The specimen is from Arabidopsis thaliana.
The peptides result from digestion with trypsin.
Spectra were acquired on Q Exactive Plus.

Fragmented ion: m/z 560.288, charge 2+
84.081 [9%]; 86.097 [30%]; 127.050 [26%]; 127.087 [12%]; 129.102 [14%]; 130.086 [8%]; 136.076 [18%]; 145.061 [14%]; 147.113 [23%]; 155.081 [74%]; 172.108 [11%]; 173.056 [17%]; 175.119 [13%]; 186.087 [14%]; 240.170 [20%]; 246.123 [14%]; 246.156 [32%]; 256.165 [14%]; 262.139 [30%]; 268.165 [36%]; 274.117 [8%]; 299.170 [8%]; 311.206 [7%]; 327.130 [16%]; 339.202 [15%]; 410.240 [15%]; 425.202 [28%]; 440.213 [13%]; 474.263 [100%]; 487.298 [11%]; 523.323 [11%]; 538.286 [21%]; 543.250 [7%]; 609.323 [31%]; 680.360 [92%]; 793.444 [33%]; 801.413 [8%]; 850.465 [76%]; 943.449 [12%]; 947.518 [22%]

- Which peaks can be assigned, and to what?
  * 84.081 = K-NH3 immonium
* 86.097 = L/I immonium
* 127.087 = int. PG-CO
* 129.102 = y1-H2O
* 130.086 = y1-NH3
* 136.076 = Y immonium
* 145.061 = a2
* 147.113 = y1
* 155.081 = int. PG
* 173.056 = b2
* 256.165 = int. IAA
* 262.139 = y2
* 268.165 = int. PGI
* 327.130 = b4
* 339.202 = int. PGIA
* 410.240 = int. PGIAA
* 425.202 = y3
* 440.213 = b5
* 474.263 = y9^2
* 523.323 = int. PGIAAL
* 538.286 = y4
* 609.323 = y5
* 680.360 = y6
* 793.444 = y7
* 850.465 = y8
* 947.518 = y9

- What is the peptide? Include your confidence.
  GDPGIAALYDK [secure, 99%]

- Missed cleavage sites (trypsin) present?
  No, none.

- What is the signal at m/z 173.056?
  At m/z 173.056 the ion is b2, which denotes the first 2 residues (GD), charge 1+.